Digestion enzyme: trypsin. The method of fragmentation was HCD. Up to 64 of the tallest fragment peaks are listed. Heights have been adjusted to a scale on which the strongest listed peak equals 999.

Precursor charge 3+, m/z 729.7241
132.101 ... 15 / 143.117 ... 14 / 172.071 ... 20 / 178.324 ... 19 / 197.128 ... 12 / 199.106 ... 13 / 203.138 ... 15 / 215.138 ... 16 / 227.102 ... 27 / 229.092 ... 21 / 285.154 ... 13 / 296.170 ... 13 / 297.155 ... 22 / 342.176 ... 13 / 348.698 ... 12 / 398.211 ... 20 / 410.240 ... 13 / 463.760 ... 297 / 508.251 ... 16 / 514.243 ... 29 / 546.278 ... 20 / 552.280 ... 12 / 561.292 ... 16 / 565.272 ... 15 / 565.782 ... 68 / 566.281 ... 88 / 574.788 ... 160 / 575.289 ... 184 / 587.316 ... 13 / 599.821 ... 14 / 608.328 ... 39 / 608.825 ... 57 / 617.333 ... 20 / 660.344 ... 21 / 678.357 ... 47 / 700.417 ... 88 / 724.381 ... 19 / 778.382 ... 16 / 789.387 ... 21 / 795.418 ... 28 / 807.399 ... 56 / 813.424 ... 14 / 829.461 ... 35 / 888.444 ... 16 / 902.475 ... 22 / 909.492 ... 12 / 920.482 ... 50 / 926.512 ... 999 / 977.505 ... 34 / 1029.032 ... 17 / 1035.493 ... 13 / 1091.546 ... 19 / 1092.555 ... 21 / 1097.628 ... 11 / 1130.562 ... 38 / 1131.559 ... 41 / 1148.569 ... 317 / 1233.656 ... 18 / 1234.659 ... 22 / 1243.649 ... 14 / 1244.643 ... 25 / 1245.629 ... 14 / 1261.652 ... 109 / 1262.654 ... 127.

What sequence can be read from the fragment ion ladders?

Precursor m/z 729.7241 at 3+ works out to 2186.150 Da neutral mass.

The y-ion series, read from the C-terminus, with a start of 19.018 (water plus a proton):
y1 132.101: +113.083 = L/I
y2 203.138: +71.037 = A
y? 700.417: +497.279 = an unresolved gap
y? 829.461: +129.044 = E
y? 926.512: +97.051 = P
Last y ion to whole peptide (MH+): 1260.65 = an unresolved gap

b series (read from the N-terminus; start 1.007, a proton):
b? 508.251: +507.244 = an unresolved gap
b? 565.272: +57.021 = G
b? 678.357: +113.085 = L/I
b? 807.399: +129.042 = E
b? 920.482: +113.083 = L/I
b? 977.505: +57.023 = G
b? 1091.546: +114.041 = N
b? 1148.569: +57.023 = G
b? 1261.652: +113.083 = L/I

What the steps support is <507.244>GLELGNGLPE<497.279>AL; they leave the rest open. Read L as L or I.

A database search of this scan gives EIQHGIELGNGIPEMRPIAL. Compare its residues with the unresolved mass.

Gap 507.244 -> EIQH (507.244)
Gap 497.279 -> MRPI (497.278)
The peptide's calculated mass is 2186.152 Da.

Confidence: 0.99
Assignments:
- y1, 132.101
- internal GN, 172.071
- internal PE-CO, 199.106
- y2, 203.138
- a2, 215.138
- internal PE, 227.102
- internal GNG, 229.092
- internal LGN, 285.154
- internal LGNG, 342.176
- y8^2, 463.760
- b4, 508.251
- internal PEMR, 514.243
- b10^2, 546.278
- b5, 565.272
- b11-H2O^2, 565.782
- b11-H2O^2 iso1, 566.281
- b11^2, 574.788
- b11^2 iso1, 575.289
- b6-H2O, 660.344
- b6, 678.357
- y6, 700.417
- internal PEMRPI, 724.381
- b7-H2O, 789.387
- b7, 807.399
- y7, 829.461
- b8-H2O, 902.475
- y8-NH3, 909.492
- b8, 920.482
- y8, 926.512
- b9, 977.505
- b10, 1091.546
- b10 iso1, 1092.555
- b11-H2O, 1130.562
- b11-H2O iso1, 1131.559
- b11, 1148.569
- a12, 1233.656
- a12 iso1, 1234.659
- b12-H2O, 1243.649
- b12, 1261.652
- b12 iso1, 1262.654